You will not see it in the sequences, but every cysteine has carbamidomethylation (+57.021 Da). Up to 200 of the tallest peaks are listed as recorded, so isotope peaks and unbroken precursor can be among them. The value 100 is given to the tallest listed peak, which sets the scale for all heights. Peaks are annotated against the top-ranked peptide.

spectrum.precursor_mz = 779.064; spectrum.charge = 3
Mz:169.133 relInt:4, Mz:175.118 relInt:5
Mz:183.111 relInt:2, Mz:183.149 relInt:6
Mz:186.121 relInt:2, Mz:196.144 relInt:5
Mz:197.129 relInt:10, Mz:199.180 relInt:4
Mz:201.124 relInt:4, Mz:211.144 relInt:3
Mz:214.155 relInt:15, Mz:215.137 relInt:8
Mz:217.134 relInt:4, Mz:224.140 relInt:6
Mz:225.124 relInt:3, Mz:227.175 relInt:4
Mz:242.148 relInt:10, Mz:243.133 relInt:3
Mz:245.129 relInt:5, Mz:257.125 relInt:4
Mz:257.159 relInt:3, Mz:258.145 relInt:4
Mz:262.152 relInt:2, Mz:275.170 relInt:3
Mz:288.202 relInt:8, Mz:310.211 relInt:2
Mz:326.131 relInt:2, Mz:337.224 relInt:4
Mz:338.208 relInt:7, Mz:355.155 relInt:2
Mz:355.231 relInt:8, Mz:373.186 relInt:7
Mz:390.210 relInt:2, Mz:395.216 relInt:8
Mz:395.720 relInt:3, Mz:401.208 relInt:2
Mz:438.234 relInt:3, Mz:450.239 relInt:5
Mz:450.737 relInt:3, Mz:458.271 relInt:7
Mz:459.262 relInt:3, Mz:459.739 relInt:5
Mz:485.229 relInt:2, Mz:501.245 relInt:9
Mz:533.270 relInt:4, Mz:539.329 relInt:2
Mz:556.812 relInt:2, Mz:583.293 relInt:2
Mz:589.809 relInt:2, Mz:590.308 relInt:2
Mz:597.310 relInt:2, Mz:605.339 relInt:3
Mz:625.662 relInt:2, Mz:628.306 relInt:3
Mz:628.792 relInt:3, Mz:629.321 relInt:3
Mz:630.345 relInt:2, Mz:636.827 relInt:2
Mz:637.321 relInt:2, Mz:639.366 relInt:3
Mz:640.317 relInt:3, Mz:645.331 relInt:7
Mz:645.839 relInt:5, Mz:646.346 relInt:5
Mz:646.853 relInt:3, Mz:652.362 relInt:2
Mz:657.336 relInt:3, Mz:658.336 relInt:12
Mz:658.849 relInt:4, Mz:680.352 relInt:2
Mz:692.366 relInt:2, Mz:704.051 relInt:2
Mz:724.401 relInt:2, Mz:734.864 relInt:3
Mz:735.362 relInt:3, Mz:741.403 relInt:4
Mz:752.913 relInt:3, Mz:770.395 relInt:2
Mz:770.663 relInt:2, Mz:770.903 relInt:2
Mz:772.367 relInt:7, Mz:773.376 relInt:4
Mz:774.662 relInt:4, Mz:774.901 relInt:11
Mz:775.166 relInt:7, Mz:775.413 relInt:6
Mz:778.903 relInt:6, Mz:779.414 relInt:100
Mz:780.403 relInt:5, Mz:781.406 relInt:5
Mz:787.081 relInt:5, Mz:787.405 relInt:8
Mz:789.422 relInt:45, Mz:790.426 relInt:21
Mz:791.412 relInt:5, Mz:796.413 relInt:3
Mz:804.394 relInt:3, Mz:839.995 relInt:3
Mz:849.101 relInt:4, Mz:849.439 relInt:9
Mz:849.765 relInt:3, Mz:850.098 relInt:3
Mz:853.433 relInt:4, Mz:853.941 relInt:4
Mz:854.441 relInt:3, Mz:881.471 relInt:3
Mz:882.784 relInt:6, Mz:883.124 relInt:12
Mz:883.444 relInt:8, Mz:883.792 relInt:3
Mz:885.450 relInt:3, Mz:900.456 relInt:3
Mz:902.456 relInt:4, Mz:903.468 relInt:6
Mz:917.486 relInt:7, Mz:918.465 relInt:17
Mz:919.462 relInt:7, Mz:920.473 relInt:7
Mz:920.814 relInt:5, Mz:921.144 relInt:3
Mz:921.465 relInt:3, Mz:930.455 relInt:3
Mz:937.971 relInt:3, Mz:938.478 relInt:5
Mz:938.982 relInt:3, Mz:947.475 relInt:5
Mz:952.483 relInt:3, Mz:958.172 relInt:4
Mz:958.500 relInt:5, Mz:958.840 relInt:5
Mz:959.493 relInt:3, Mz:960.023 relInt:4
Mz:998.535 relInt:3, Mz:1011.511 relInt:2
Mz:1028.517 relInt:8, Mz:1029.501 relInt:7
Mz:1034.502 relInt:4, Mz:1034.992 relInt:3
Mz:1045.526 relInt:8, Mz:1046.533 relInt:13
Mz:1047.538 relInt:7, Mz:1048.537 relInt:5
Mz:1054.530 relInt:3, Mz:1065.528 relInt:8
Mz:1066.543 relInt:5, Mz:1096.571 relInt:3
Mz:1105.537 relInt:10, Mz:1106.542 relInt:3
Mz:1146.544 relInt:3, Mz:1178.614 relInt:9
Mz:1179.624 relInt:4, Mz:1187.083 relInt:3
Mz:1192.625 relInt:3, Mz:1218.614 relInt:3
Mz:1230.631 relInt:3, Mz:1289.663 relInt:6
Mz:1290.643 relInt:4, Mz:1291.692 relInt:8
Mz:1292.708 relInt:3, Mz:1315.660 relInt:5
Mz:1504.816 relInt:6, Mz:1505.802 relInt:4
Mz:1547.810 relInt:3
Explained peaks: y1 (175.118) | a2 (215.137) | b2-H2O (225.124) | b2 (243.133) | y2-NH3 (257.159) | int PFQ (373.186) | y7 2+ (395.216) | y7 2+ 13C (395.720) | y8-H2O 2+ (450.239) | y8-H2O 2+ 13C (450.737) | y4 (458.271) | int PFQQ (501.245) | y5 (605.339) | b5-H2O (629.321) | b10-H2O 2+ (636.827) | b10-NH3 2+ (637.321) | y11 2+ (645.331) | y11 2+ 13C (645.839) | y11 2+ 13C2 (646.346) | y11 2+ 13C3 (646.853) | y6 (692.366) | y7 (789.422) | y7 13C (790.426) | y8-NH3 (900.456) | y8 (917.486) | a7 (919.462) | a7 13C (920.473) | b15-H2O 2+ (930.455) | b7 (947.475) | b8-H2O (1028.517) | b8-NH3 (1029.501) | y9 (1045.526) | b8 (1046.533) | b8 13C (1047.538) | b8 13C2 (1048.537) | y10 (1192.625) | y11 (1289.663) | b10 (1290.643)
Likeliest peptide: ELFKEWNVPFQQPSFPSVR
Match confidence: very high, 99%
PTMs: none; Chemical formula: C111H159N27O29; Monoisotopic mass: 2334.1797 Da; Matched intensity: 28%; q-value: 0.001; Source protein: MKI67 FHA domain-interacting nucleolar phosphoprotein (Nifk, G3H134); Residues: 129-147; Organism: Cricetulus griseus; Precursor neutral mass: 2334.170 Da

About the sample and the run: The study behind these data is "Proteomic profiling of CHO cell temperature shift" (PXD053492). Species of origin: Cricetulus griseus. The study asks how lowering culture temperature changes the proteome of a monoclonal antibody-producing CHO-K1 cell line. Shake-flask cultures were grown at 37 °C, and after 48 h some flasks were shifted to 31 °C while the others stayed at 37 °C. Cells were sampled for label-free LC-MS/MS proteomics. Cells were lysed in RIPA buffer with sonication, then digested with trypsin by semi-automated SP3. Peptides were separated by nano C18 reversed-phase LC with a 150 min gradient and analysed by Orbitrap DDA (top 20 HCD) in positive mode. Sample conditions: strain: CHO-K1 (monoclonal antibody producing); material: cells; medium: SFM-II; treatment: 37 °C (no shift). Protein cleavage by trypsin. Mass spectrometer Orbitrap Eclipse, fragmentation HCD.